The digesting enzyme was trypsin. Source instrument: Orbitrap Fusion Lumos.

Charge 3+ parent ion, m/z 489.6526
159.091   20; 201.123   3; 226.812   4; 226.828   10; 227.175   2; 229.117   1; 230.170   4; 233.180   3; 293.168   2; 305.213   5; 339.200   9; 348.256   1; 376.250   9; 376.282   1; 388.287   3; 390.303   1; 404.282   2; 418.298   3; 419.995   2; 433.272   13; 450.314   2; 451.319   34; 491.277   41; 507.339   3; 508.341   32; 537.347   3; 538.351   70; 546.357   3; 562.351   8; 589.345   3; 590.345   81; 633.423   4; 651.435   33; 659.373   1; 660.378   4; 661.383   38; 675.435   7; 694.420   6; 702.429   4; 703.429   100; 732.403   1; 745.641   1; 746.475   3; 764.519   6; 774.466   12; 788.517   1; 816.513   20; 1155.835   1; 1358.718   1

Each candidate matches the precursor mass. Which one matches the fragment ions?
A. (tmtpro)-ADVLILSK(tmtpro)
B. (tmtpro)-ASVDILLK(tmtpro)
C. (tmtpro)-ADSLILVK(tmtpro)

Option A: (tmtpro)-ADVLILSK(tmtpro).

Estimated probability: 0.99
Marked peaks:
201.123,internal LS
227.175,internal LI
305.213,whole tag
348.256,a1
376.250,b1
451.319,y1
491.277,b2
537.347,y7-H2O++
538.351,y2
546.357,y7++
562.351,a3
590.345,b3
633.423,y3-H2O
651.435,y3
675.435,a4
703.429,b4
764.519,y4
788.517,a5
816.513,b5